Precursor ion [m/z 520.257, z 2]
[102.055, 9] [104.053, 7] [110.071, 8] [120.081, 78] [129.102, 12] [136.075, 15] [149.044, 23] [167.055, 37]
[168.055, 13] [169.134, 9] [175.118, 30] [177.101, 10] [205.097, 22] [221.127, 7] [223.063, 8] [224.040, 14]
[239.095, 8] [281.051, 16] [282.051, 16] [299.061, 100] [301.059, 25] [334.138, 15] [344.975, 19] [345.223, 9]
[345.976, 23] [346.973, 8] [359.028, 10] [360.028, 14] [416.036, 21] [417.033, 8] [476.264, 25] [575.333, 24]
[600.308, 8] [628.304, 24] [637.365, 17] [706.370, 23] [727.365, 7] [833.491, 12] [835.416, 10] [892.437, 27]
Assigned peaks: [(102.055, "imm(E)"), (104.053, "imm(M)"), (120.081, "imm(F)"), (175.118, "y1+"), (177.101, "a2+"), (205.097, "b2+"), (334.138, "b3+"), (345.223, "y3+"), (476.264, "y4+"), (575.333, "y5+"), (706.370, "y6+"), (835.416, "y7+"), (892.437, "y8+")]
Putative peptide: FGEMVMAVR
Reliability: 0.99
Could also be: none in contention
Mods: none
Molecular formula: C45H74N12O12S2
Theoretical neutral mass: 1038.4991 Da
Measured neutral mass: 1038.499 Da

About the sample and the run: The peptides result from digestion with trypsin. Spectra were acquired on Q Exactive HF.